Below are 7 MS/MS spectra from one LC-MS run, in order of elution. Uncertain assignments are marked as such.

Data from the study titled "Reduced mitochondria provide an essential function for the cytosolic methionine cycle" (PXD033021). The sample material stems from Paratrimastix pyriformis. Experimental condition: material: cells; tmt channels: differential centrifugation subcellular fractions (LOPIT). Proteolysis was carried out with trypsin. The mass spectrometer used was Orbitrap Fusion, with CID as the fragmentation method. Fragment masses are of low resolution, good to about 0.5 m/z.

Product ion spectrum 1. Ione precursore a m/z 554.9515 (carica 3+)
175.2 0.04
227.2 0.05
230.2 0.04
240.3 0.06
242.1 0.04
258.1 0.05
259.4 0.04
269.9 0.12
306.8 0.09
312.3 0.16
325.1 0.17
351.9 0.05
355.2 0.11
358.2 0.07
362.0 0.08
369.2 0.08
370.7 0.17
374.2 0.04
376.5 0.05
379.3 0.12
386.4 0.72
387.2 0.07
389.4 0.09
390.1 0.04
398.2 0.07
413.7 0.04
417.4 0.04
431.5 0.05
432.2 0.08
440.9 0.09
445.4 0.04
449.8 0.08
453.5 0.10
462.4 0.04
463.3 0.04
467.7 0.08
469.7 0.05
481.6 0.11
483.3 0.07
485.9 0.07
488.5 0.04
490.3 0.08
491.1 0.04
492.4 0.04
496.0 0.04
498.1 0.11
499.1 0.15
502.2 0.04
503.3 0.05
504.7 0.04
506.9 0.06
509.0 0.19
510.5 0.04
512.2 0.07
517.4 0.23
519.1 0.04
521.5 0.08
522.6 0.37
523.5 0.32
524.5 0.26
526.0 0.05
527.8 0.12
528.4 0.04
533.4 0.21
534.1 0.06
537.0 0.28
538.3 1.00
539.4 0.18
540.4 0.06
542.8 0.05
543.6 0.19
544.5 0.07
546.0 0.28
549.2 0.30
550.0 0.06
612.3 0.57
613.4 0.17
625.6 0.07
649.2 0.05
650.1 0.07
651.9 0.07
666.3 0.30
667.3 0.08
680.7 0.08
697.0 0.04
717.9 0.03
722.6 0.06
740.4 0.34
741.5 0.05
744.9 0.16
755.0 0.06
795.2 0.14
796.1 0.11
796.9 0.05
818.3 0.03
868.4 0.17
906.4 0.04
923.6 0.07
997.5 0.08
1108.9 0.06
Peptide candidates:
1) [TMT6plex]-GVPEQQEQPQ[Deamidated]HR [98%]
Modifications: a TMT 6/10/11-plex tag on the N-terminus and deamidation on Q10
Precursor mass error: +0.1 ppm
Neutral mass: 1661.833 Da
Order not shown by the fragments: G1-V2, P9-Q10
Fragment assignments: 175.2 -> y1, 269.9 -> y4²⁺, 306.8 -> b4²⁺, 312.3 -> y2, 358.2 -> a2, 370.7 -> b5²⁺, 386.4 -> b2, 389.4 -> y6-H2O²⁺, 398.2 -> y6²⁺, 462.4 -> y7²⁺, 483.3 -> b3, 490.3 -> b7-H2O²⁺, 499.1 -> b7²⁺, 517.4 -> y8-H2O²⁺, 538.3 -> y4, 539.4 -> y4 13C, 549.2 -> prec-H2O³⁺, 612.3 -> b4 or b9²⁺, 666.3 -> y5, 667.3 -> y5 13C, 740.4 -> b5, 741.5 -> b5 13C, 744.9 -> b11²⁺, 868.4 -> b6, 923.6 -> y7, 997.5 -> b7

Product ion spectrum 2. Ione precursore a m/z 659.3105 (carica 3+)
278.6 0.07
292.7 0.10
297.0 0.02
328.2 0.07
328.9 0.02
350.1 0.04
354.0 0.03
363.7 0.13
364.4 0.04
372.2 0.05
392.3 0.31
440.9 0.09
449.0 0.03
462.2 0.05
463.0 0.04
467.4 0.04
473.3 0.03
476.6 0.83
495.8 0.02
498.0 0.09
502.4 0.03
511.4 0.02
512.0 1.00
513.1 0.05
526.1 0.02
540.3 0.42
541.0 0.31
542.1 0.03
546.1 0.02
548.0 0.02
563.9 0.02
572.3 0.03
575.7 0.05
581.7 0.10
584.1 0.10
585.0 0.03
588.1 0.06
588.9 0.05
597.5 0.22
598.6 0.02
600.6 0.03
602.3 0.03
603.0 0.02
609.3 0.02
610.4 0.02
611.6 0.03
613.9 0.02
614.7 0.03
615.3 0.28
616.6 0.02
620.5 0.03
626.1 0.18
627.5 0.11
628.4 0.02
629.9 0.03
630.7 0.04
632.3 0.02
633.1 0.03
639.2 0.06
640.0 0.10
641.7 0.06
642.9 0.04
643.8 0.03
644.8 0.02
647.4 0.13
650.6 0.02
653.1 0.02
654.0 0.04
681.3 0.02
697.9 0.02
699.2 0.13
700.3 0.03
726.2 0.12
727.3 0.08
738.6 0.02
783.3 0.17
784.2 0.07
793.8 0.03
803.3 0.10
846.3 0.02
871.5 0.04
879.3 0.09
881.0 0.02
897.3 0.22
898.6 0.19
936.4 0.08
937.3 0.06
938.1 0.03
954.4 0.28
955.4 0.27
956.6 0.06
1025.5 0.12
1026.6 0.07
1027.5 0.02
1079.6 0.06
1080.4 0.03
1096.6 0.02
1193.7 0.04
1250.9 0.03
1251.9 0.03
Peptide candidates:
1) [TMT6plex]-C[Carbamidomethyl]GHAAGPAAGPTPTEHTD [99%]
Modifications: a TMT 6/10/11-plex tag on the N-terminus and carbamidomethylation on C1
Precursor mass error: +2.0 ppm
Neutral mass: 1974.910 Da
Order not shown by the fragments: C1-H3, P11-T12, T14-E15, T17-D18
Fragment assignments: 292.7 -> b3²⁺, 363.7 -> b5²⁺, 372.2 -> y3, 392.3 -> b6²⁺, 440.9 -> b7²⁺, 476.6 -> b8²⁺, 512.0 -> b9²⁺, 540.3 -> b10²⁺, 584.1 -> b3 or y5-H2O, 597.5 -> y12²⁺, 602.3 -> y5, 626.1 -> y13²⁺, 699.2 -> y6, 700.3 -> y6 13C, 726.2 -> b5, 783.3 -> b6, 784.2 -> b6 13C, 803.3 -> b15²⁺, 871.5 -> b16²⁺, 879.3 -> y8-H2O, 897.3 -> y8, 936.4 -> y9-H2O, 937.3 -> y9-H2O 13C, 954.4 -> y9, 1025.5 -> y10, 1026.6 -> y10 13C, 1079.6 -> b10, 1096.6 -> y11

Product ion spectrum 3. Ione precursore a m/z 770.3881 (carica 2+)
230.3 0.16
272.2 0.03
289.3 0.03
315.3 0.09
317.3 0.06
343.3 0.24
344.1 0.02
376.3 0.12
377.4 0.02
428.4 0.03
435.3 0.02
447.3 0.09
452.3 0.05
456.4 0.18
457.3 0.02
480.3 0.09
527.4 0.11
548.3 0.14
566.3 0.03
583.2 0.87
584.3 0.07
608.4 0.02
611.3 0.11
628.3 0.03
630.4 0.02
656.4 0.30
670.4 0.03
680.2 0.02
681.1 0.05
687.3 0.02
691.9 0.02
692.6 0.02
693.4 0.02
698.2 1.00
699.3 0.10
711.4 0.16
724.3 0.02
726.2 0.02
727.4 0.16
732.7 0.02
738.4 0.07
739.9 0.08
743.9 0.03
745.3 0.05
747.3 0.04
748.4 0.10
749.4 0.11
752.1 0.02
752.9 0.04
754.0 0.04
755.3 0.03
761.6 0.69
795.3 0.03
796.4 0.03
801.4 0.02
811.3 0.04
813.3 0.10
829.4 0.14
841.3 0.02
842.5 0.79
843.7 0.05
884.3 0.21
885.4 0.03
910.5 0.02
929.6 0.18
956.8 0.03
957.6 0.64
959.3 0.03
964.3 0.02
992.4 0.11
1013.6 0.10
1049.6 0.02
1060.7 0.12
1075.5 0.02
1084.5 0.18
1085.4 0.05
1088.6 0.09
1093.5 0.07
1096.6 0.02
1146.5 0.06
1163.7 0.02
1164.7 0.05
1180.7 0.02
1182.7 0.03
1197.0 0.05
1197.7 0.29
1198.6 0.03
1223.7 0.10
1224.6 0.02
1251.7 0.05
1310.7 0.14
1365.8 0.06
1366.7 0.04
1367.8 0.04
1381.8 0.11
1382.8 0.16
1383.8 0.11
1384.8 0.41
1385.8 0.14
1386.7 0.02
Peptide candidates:
1) [TMT6plex]-IIAEAN[Deamidated]DMYNR [99%]
Modifications: a TMT 6/10/11-plex tag on the N-terminus and deamidation on N6
Precursor mass error: +0.9 ppm
Neutral mass: 1538.762 Da
Order not shown by the fragments: N10-R11
Fragment assignments: 272.2 -> y2-NH3, 289.3 -> y2, 315.3 -> a1, 343.3 -> b1, 428.4 -> a2, 452.3 -> y3, 456.4 -> b2, 457.3 -> b2 13C, 527.4 -> b3, 566.3 -> y4-NH3, 583.2 -> y4, 584.3 -> y4 13C, 628.3 -> a4, 656.4 -> b4, 680.2 -> y5-H2O, 698.2 -> y5, 699.3 -> y5 13C, 727.4 -> b5, 761.6 -> prec-H2O²⁺, 795.3 -> y6-H2O, 813.3 -> y6, 842.5 -> b6, 884.3 -> y7, 885.4 -> y7 13C, 957.6 -> b7, 1013.6 -> y8, 1084.5 -> y9, 1085.4 -> y9 13C, 1088.6 -> b8, 1197.7 -> y10, 1198.6 -> y10 13C, 1251.7 -> b9

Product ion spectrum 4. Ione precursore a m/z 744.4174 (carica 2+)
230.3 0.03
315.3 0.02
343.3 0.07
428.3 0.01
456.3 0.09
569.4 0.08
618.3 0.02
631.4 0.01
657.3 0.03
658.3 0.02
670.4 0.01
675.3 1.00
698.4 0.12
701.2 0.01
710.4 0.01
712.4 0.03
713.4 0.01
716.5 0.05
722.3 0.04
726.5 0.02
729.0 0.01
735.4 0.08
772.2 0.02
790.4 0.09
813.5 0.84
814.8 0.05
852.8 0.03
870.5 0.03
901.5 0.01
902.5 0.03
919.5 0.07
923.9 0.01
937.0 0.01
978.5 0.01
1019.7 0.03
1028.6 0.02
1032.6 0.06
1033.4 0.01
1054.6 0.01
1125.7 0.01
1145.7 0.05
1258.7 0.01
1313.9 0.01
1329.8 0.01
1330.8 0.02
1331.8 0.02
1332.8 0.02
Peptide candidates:
1) [TMT6plex]-LLIEN[Deamidated]GPSATSR [99%]
Modifications: a TMT 6/10/11-plex tag on the N-terminus and deamidation on N5
Precursor mass error: +0.6 ppm
Neutral mass: 1486.820 Da
Order not shown by the fragments: P7-S8, A9-R12
Fragment assignments: 315.3 -> a1, 343.3 -> b1, 428.3 -> a2, 456.3 -> b2, 569.4 -> b3, 618.3 -> y6, 657.3 -> y7-H2O, 675.3 -> y7, 698.4 -> b4, 735.4 -> prec-H2O²⁺, 790.4 -> y8, 813.5 -> b5, 870.5 -> b6, 902.5 -> y9-NH3, 919.5 -> y9, 1032.6 -> y10, 1033.4 -> y10 13C, 1054.6 -> b8, 1145.7 -> y11

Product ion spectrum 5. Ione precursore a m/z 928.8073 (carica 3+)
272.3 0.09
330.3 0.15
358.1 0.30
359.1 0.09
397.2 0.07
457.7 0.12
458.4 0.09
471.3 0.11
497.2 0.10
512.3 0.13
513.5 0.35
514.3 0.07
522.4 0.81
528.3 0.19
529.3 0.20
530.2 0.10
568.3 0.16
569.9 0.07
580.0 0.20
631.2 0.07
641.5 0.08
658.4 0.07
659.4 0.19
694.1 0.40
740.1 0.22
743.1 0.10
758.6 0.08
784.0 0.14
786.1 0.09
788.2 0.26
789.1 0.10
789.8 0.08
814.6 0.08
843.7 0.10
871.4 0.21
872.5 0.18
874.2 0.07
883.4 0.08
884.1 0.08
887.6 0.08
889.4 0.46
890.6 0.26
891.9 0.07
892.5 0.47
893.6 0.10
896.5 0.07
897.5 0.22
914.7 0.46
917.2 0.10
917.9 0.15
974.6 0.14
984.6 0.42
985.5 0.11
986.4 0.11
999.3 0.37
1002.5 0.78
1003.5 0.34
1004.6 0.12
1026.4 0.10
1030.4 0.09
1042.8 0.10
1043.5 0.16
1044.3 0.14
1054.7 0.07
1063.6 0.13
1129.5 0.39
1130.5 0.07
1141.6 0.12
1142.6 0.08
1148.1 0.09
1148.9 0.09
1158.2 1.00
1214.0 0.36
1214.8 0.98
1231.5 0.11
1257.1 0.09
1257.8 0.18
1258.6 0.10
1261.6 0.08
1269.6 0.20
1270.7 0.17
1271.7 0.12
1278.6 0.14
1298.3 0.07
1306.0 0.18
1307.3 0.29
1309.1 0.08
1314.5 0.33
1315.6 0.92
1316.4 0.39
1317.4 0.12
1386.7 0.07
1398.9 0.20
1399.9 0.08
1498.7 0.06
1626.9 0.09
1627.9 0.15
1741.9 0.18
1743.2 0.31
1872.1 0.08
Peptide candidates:
1) [TMT6plex]-QLGMETLPGLEVQ[Deamidated]DEQQETRPR [95%]
Modifications: a TMT 6/10/11-plex tag on the N-terminus and deamidation on Q13
Precursor mass error: +1.4 ppm
Neutral mass: 2783.400 Da
Order not shown by the fragments: G9-L10, V12-Q13, T19-R20
Fragment assignments: 272.3 -> y2, 358.1 -> b1, 359.1 -> b1 13C, 457.7 -> y7²⁺, 471.3 -> b2, 512.3 -> y4-NH3, 522.4 -> y8²⁺, 528.3 -> b3, 529.3 -> y4, 631.2 -> a4, 658.4 -> y5, 659.4 -> b4, 694.1 -> y11²⁺, 758.6 -> y12²⁺, 786.1 -> y6, 788.2 -> b5, 789.1 -> b5 13C, 843.7 -> y14²⁺, 871.4 -> b14²⁺ or b6-H2O, 889.4 -> b6, 890.6 -> b6 13C, 891.9 -> y15²⁺, 896.5 -> y7-H2O, 897.5 -> y7-NH3, 914.7 -> y7, 984.6 -> b7-H2O, 999.3 -> y17²⁺, 1002.5 -> b7, 1003.5 -> b7 13C, 1026.4 -> y8-NH3, 1043.5 -> y8, 1054.7 -> y18-H2O²⁺, 1063.6 -> y18²⁺, 1129.5 -> y19²⁺, 1141.6 -> y9-NH3, 1142.6 -> y9-NH3 13C, 1214.0 -> y21²⁺, 1257.1 -> b20²⁺, 1269.6 -> b10, 1270.7 -> b10 13C, 1306.0 -> b21²⁺, 1386.7 -> y11, 1498.7 -> y12-NH3, 1626.9 -> b13, 1741.9 -> b14

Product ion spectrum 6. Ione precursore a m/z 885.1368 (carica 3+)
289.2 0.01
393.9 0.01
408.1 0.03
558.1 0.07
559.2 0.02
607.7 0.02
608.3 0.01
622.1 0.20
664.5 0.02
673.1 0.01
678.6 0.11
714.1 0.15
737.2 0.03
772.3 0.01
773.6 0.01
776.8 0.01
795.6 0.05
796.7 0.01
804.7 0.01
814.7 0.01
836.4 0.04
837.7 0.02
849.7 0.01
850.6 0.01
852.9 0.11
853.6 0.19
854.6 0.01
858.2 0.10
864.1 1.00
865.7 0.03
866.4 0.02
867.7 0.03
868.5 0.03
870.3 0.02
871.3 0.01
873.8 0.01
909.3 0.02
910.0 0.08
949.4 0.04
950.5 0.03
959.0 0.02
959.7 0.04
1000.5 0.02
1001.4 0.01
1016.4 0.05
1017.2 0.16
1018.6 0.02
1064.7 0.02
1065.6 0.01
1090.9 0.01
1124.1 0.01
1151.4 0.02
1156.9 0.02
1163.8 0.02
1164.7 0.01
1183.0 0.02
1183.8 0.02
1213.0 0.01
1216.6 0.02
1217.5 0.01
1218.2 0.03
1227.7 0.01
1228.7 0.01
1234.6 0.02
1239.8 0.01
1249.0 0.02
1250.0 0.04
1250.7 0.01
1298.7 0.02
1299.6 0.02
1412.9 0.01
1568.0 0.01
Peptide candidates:
1) [TMT6plex]-IN[Deamidated]K[TMT6plex]PTTQIAYDLVDM[Oxidation]GENR [65%]
2) [TMT6plex]-INK[TMT6plex]PTTQ[Deamidated]IAYDLVDM[Oxidation]GENR [25%]
Too few site-determining ions to place the modification firmly.
Neutral mass: 2652.389 Da
Fragment assignments (best match): 558.1 -> b6²⁺, 622.1 -> y5, 678.6 -> b8²⁺, 714.1 -> b9²⁺, 737.2 -> y6, 795.6 -> b10²⁺, 836.4 -> y7, 852.9 -> b11²⁺, 909.3 -> b12²⁺, 949.4 -> y8, 959.0 -> b13²⁺, 1016.4 -> b14²⁺

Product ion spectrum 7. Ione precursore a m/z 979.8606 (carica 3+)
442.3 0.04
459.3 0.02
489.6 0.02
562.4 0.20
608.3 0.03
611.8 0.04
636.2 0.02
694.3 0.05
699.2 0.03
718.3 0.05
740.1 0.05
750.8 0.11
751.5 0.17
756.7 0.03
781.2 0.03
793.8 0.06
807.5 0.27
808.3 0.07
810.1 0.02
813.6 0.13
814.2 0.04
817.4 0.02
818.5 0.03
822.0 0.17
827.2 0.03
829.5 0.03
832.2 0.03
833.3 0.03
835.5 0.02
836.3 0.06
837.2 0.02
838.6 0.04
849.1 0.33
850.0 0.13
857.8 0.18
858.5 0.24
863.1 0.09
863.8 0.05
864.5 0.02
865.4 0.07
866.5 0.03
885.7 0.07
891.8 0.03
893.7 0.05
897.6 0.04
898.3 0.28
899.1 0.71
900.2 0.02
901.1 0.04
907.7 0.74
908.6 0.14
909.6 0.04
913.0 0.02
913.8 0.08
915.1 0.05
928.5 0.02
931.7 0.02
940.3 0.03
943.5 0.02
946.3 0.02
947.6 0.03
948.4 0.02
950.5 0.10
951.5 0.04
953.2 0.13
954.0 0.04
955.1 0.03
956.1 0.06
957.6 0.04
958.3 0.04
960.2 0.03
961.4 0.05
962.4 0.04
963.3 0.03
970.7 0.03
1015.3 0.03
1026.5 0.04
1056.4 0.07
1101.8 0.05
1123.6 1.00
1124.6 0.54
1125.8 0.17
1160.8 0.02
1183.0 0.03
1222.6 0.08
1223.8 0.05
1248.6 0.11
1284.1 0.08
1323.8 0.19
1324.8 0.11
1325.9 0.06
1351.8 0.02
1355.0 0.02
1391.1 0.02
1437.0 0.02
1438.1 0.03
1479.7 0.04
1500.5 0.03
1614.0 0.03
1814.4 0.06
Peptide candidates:
1) [TMT6plex]-RGC[Carbamidomethyl]DFIPPGSALITVPGAAQQEAPVR selected as M+1 [99%]
Modifications: a TMT 6/10/11-plex tag on the N-terminus and carbamidomethylation on C3
Neutral mass: 2936.560 Da (M+1 peak)
Order not shown by the fragments: R1-D4, I6-P7, P8-L12, G17-A18, A19-E22, P24-R26
Fragment assignments: 442.3 -> y4, 562.4 -> y11²⁺, 718.3 -> b4, 750.8 -> b12²⁺, 807.5 -> b13²⁺, 849.1 -> b14-H2O²⁺, 857.8 -> b14²⁺, 865.4 -> b5, 866.5 -> b5 13C, 898.3 -> y8, 907.7 -> b15²⁺, 931.7 -> y19²⁺, 950.5 -> a6, 956.1 -> b16²⁺, 1026.5 -> y10, 1123.6 -> y11, 1124.6 -> y11 13C, 1222.6 -> y12, 1223.8 -> y12 13C, 1248.6 -> b22²⁺, 1284.1 -> b23²⁺, 1323.8 -> y13, 1324.8 -> y13 13C, 1614.0 -> b13